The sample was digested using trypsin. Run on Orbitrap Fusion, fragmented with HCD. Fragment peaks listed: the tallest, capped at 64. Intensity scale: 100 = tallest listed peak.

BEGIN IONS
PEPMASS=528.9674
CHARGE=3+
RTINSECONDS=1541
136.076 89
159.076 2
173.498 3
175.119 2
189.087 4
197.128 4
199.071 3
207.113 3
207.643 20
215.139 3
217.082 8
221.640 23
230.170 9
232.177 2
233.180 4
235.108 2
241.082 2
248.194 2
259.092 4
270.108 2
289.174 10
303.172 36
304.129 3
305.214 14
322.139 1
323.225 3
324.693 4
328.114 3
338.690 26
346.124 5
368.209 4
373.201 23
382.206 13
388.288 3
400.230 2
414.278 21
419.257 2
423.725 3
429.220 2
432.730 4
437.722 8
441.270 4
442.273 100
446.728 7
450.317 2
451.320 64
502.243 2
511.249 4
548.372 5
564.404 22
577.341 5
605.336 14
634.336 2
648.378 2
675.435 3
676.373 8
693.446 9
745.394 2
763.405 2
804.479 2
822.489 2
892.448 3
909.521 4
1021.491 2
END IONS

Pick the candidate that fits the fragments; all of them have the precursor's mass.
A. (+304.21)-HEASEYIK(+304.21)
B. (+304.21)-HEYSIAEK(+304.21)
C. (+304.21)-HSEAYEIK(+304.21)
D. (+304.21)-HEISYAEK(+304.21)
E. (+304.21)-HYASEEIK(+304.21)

Option E.

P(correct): 0.99
Marked peaks: b1+ (442.27) | Y immonium (136.08) | y1+ (451.32) | b2++ (303.17) | b3++ (338.69) | b1++ (221.64) | b4-H2O++ (373.20) | y2+ (564.40) | a1+ (414.28) | intact tag (305.21) | b2+ (605.34) | b4++ (382.21) | y3+ (693.45) | b5-H2O++ (437.72) | int SE (217.08) | b3+ (676.37) | b5++ (446.73) | int SEE (346.12) | a2+ (577.34) | y5+ (909.52) | int SE-CO (189.09) | b6++ (511.25) | int EE (259.09) | int YA-CO (207.11) | int YAS-H2O (304.13) | y3-H2O+ (675.44) | b5+ (892.45) | int SEE-H2O (328.11) | int SE-H2O (199.07) | b4+ (763.41) | int EE-H2O (241.08) | int YA (235.11) | b6+ (1021.49) | y4-H2O+ (804.48) | b4-H2O+ (745.39) | y4+ (822.49) | int AS (159.08) | b6-H2O++ (502.24) | a3+ (648.38) | int YAS (322.14)